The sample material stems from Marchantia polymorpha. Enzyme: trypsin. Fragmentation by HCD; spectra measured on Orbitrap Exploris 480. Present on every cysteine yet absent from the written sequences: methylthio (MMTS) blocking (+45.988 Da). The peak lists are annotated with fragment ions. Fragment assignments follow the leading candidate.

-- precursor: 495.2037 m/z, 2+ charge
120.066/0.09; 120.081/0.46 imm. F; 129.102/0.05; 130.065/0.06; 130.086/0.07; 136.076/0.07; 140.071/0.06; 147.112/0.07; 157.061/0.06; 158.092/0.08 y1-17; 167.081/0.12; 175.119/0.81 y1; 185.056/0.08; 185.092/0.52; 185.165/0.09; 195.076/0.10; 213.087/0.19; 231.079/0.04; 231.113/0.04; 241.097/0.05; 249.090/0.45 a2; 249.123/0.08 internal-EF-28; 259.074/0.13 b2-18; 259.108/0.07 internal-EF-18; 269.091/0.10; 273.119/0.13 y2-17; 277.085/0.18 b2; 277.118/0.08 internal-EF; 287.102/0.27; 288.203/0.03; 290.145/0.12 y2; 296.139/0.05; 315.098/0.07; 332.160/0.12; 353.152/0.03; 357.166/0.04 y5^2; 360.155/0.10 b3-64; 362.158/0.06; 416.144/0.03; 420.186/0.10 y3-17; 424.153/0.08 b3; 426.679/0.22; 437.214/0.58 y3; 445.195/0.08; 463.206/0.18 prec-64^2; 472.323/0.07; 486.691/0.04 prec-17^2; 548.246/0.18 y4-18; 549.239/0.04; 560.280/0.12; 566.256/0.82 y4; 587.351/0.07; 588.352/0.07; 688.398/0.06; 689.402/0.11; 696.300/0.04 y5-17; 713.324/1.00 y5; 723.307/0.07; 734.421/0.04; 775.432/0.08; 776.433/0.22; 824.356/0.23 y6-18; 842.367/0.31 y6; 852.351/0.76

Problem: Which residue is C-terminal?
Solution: R, that is, arginine.

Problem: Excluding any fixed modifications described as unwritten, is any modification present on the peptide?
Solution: Yes (oxidation on M1).

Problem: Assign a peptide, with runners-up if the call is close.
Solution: M[+15.9949]EFEFDR
Conf.: firm
Likely interfering peptide: DPSTDALLR [z=2] - b2 213.087, y2 288.203, y4 472.323, y5 587.351, y6 688.398, y7 775.432